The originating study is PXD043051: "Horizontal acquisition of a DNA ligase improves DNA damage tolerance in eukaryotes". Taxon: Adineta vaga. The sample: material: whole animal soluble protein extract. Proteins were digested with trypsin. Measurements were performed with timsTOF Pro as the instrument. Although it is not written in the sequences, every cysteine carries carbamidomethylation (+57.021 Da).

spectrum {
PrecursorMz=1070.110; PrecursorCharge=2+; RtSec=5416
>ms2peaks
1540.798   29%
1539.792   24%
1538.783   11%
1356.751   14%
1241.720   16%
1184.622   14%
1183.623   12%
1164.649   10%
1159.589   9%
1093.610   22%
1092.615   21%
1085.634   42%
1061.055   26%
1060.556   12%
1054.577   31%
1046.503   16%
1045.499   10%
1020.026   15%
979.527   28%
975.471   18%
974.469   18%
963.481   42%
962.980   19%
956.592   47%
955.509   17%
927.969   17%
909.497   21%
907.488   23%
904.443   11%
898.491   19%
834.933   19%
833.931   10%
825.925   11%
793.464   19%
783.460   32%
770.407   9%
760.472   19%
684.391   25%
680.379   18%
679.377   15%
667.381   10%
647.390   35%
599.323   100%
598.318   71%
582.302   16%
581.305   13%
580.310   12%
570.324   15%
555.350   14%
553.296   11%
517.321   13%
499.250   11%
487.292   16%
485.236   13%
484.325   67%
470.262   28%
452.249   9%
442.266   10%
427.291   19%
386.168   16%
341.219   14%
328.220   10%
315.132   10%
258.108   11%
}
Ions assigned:
- 484.325: y4
- 647.390: y5
- 760.472: y6
- 956.592: y8
- 1085.634: y9
- 1241.720: y11
- 1356.751: y12
- 328.220: b3
- 427.291: b4
- 555.350: b5
- 684.391: b6
- 783.460: b7
- 898.491: b8
- 955.509: b9
- 1054.577: b10
- 1183.623: b11
- 341.219: IVQ internal
- 470.262: IVQE internal
- 570.324: PVLYP internal
- 1184.622: b11 13C
First choice: TLIVQEVDGVEPVLYPVLR
Probability correct: 99%
Modified residues: none
Matched intensity: 37%
Bond coverage: 12 of 18
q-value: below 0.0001
Measured neutral mass: 2138.205 Da
Order not shown by the fragments: T1-I3, P12-V13, P16-R19